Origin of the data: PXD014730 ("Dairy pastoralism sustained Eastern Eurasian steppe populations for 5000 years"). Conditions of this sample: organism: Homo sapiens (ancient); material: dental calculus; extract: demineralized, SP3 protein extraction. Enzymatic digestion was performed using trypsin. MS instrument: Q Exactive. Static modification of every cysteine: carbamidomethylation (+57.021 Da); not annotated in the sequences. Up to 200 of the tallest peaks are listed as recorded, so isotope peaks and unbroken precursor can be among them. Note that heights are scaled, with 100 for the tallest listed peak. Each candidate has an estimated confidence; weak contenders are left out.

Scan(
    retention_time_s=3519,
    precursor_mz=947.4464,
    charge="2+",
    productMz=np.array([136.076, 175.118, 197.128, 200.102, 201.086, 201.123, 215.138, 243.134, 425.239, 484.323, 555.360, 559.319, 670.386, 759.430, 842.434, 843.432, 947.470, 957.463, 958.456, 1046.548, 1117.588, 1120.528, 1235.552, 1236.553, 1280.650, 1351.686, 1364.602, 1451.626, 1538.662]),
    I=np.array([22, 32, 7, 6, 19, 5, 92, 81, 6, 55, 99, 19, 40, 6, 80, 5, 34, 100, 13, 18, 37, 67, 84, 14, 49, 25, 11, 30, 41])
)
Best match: ELLSSQ(+0.98)DYDGDN(+0.98)APVIR
Est. probability: 0.98
Modified residues: deamidation on Q6 and deamidation on N12 | Molecular formula: C80H124N20O33 | Calculated mass: 1892.8640 Da | Precursor mass error: +7.5 ppm | Share of listed intensity explained: 80% | Cleavages seen: 12 of 16
Explained peaks: y1 (175.118), y4 (484.323), y5 (555.360), y6 (670.386), y8 (842.434), y9 (957.463), y10 (1120.528), y11 (1235.552), y12 (1364.602), y13 (1451.626), y14 (1538.662), b2 (243.134), b4-H2O (425.239), a2 (215.138), int. PV (197.128), int. LS (201.123), imm Y (136.076), y8 iso1 (843.432), y11 iso1 (1236.553)